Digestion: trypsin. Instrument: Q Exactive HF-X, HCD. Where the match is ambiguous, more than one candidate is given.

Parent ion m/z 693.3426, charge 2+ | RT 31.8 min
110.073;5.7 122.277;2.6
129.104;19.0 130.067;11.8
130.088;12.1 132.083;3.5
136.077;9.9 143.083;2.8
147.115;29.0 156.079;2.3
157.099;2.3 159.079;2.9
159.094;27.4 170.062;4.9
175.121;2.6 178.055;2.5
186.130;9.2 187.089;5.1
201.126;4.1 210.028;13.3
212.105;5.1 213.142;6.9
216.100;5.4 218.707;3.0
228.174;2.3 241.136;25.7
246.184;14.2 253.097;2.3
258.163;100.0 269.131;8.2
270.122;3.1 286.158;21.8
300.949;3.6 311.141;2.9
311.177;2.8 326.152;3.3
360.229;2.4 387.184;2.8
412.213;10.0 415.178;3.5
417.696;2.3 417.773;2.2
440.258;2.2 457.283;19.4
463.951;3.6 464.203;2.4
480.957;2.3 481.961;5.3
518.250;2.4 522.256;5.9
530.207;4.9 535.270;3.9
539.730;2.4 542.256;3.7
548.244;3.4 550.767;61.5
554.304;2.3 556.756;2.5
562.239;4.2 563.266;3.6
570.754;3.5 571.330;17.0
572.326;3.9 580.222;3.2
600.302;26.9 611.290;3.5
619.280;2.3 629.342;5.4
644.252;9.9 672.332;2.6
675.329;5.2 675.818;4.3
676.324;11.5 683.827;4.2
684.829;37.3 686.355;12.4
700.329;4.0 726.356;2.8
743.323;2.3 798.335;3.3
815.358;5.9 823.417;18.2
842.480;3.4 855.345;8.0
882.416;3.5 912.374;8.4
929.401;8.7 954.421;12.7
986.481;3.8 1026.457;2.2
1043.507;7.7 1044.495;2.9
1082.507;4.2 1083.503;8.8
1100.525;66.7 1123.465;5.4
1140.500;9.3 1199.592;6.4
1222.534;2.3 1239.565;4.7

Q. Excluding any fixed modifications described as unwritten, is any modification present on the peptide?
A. The answer is no.

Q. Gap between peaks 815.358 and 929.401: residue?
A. The observed gap, 114.043, agrees with the residue mass of asparagine (N), 114.043.

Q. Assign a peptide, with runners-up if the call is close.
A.
1. WVGGYHDNPNVK (99%)

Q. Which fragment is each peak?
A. 147.115 -> y1 +K, 246.184 -> y2 +V, 360.229 -> y3 +N, 457.283 -> y4 +P, 571.330 -> y5 +N, 686.355 -> y6 +D, 823.417 -> y7 +H, 412.213 -> y7^2, 986.481 -> y8 +Y, 1043.507 -> y9 +G, 522.256 -> y9^2, 1100.525 -> y10 +G, 550.767 -> y10^2, 1199.592 -> y11 +V, 600.302 -> y11^2, 286.158 -> b2 +WV, 563.266 -> b5 +GGY, 700.329 -> b6 +H, 815.358 -> b7 +D, 929.401 -> b8 +N, 1026.457 -> b9 +P, 1140.500 -> b10 +N, 570.754 -> b10^2, 1239.565 -> b11 +V, 129.104 -> y1-H2O, 130.088 -> y1-NH3, 228.174 -> y2-H2O, 440.258 -> y4-NH3, 554.304 -> y5-NH3, 1082.507 -> y10-H2O, 1083.503 -> y10-NH3, 542.256 -> y10-NH3^2, 912.374 -> b8-NH3, 1123.465 -> b10-NH3, 562.239 -> b10-NH3^2, 1222.534 -> b11-NH3, 258.163 -> a2, 535.270 -> a5, 672.332 -> a6, 684.829 -> precursor-NH3^2, 157.099 -> int(VG), 212.105 -> int(NP), 253.097 -> int(HD), 311.177 -> int(PNV), 326.152 -> int(NPN), 415.178 -> int(GGYH), 530.207 -> int(YHDN), 110.073 -> imm(H), 136.077 -> imm(Y), 159.094 -> imm(W)

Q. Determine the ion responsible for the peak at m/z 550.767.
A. m/z 550.767: y10^2, the last 10 residues (GGYHDNPNVK), charge 2+.

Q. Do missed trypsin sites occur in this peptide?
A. It has none.

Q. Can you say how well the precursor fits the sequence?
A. Against the calculated m/z of 693.3335, the error is +13.2 ppm.

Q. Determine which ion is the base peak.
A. The peak at m/z 258.163 is assigned to a2, which represents the first 2 residues (WV), charge 1+, minus CO.